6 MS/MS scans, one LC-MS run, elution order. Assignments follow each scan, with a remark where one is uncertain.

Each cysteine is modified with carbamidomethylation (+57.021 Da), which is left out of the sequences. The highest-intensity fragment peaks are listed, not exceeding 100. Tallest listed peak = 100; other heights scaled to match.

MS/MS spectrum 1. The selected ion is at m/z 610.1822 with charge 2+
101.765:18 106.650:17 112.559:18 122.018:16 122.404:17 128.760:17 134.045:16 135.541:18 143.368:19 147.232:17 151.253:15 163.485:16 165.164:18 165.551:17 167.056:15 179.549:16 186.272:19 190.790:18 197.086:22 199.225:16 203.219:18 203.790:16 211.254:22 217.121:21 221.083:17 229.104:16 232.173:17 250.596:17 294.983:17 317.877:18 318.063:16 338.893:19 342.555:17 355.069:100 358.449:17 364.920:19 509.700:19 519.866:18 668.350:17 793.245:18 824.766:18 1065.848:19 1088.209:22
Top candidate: unknown

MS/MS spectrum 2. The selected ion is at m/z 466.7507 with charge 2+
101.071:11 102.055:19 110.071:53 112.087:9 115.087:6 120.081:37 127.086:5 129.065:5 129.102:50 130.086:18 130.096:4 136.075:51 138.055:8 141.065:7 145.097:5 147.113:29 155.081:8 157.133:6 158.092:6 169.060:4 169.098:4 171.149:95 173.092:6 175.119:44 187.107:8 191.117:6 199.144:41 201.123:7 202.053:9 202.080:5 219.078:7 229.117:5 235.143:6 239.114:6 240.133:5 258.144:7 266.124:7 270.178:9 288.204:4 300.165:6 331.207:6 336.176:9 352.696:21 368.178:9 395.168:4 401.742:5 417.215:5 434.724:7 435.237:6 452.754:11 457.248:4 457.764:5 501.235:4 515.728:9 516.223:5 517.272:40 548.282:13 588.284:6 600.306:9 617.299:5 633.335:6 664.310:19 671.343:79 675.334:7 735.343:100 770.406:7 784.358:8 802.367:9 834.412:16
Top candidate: no peptide assigned
Some peaks fit a peptide that may have been co-isolated: VVAM(ox)GEGVR [z=2] - 175.119 is y1 | 199.144 is b2 | 331.207 is y3 | 417.215 is b4 | 517.272 is y5 | 664.310 is y6 | 735.343 is y7 | 834.412 is y8

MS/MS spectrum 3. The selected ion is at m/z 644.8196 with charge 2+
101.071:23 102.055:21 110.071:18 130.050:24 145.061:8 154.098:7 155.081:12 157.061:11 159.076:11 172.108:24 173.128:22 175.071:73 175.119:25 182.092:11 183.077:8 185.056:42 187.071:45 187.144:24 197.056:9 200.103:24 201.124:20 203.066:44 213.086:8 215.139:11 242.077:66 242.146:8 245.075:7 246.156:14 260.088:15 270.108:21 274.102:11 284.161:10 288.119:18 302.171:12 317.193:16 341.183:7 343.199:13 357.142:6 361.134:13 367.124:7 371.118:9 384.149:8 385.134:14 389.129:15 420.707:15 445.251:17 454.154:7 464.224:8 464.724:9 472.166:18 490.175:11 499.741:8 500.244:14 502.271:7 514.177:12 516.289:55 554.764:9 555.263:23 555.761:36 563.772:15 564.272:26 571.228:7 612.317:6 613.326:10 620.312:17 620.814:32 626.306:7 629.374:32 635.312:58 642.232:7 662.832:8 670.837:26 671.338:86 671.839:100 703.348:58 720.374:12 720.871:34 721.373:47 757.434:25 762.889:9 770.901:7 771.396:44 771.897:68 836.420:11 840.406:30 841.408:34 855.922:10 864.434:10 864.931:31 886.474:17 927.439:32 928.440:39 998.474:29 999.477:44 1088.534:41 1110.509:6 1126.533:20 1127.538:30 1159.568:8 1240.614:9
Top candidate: not identified
Some peaks fit a peptide that may have been co-isolated: DSGETVTIQASHGGSGAQAR [z=3] - 175.119 is y1 | 203.066 is b2 | 246.156 is y2 | 260.088 is b3 | 389.129 is b4 | 445.251 is y4 | 490.175 is b5 | 502.271 is y5 | 703.348 is y8 | 840.406 is y9 | 927.439 is y10 | 998.474 is y11 | 1126.533 is y12

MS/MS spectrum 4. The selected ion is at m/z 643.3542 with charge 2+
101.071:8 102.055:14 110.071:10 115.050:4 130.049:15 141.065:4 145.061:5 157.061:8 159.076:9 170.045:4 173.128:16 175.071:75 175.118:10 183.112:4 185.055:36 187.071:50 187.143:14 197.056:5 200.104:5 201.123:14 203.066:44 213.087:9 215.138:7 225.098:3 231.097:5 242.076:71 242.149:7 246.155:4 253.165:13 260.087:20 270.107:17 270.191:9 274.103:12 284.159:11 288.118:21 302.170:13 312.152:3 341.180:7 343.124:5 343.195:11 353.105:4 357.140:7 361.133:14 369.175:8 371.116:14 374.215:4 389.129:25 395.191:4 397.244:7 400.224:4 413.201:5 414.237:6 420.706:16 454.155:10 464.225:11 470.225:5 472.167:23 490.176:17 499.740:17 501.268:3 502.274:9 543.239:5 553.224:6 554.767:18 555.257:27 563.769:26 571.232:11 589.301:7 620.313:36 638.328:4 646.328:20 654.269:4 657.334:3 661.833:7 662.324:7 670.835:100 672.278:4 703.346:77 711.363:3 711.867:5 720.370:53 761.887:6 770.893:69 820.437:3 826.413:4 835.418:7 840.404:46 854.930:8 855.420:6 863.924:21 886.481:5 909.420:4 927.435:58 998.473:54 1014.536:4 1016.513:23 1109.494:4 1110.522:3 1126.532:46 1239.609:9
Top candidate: unidentified
Some peaks fit a peptide that may have been co-isolated: DSGETVTIQASHGGSGAQAR [z=3] - 175.118 is y1 | 203.066 is b2 | 246.155 is y2 | 260.087 is b3 | 374.215 is y3 | 389.129 is b4 | 490.176 is b5 | 502.274 is y5 | 589.301 is y6 | 646.328 is y7 | 703.346 is y8 | 840.404 is y9 | 927.435 is y10 | 998.473 is y11 | 1126.532 is y12

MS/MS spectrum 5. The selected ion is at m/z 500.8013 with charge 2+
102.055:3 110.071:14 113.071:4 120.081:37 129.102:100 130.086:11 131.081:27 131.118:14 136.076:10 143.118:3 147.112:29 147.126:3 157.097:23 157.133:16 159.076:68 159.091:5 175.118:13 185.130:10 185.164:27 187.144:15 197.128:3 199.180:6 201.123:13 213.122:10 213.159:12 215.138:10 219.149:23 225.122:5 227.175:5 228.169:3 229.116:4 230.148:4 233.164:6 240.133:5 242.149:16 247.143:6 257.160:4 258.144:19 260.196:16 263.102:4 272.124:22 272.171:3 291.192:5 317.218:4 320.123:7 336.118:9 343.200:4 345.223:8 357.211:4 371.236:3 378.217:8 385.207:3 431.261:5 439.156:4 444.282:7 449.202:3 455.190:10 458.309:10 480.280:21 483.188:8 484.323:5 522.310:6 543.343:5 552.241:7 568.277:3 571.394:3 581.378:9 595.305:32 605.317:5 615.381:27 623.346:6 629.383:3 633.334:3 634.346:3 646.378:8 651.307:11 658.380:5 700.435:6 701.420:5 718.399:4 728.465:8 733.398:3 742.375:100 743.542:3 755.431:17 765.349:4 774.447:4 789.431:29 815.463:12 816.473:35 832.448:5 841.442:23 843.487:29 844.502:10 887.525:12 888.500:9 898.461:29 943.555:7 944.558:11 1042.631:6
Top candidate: IAGLLTDAVK
Match confidence: 80%
Not ruled out: GVDILANAVK selected as M+1, probability 5%
The evidence is split between these peptides.
Explained peaks, assuming the first: 129.102 is y1-H2O | 130.086 is y1-NH3 | 147.112 is y1 | 157.133 is a2 | 185.130 is b2 | 228.169 is y2-H2O | 242.149 is b3 | 258.144 is y5-H2O++ | 317.218 is y3 | 646.378 is y6 | 755.431 is b8 | 816.473 is y8 | 887.525 is y9
Looks chimeric with: IQTIVKDELIAVR [z=3] - 175.118 is y1 | 343.200 is b3 | 345.223 is y3 | 458.309 is y4 | 571.394 is y5 | 700.435 is y6 | 815.463 is y7 | 943.555 is y8 | 1042.631 is y9

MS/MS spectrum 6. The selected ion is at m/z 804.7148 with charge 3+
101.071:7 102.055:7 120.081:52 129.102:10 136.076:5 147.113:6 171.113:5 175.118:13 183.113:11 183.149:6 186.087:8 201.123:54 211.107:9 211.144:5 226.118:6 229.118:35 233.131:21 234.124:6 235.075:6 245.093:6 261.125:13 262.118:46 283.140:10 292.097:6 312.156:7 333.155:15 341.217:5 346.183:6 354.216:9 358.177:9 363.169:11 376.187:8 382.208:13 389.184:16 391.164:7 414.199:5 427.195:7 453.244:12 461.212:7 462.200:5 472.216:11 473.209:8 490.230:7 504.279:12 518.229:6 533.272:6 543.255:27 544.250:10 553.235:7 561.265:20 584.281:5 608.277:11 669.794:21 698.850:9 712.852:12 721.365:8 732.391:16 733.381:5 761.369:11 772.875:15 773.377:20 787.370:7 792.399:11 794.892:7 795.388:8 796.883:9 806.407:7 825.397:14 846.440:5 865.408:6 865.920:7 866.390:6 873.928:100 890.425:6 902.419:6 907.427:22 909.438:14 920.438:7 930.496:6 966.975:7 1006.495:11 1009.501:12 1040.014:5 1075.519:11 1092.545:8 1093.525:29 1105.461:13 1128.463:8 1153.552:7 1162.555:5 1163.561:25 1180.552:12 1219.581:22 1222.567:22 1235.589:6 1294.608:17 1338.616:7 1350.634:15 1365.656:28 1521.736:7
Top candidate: no reliable match

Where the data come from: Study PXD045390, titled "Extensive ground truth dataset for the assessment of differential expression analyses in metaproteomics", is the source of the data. For digestion, trypsin was used. The measurements used Orbitrap Exploris 480 as the mass spectrometer and HCD for fragmentation.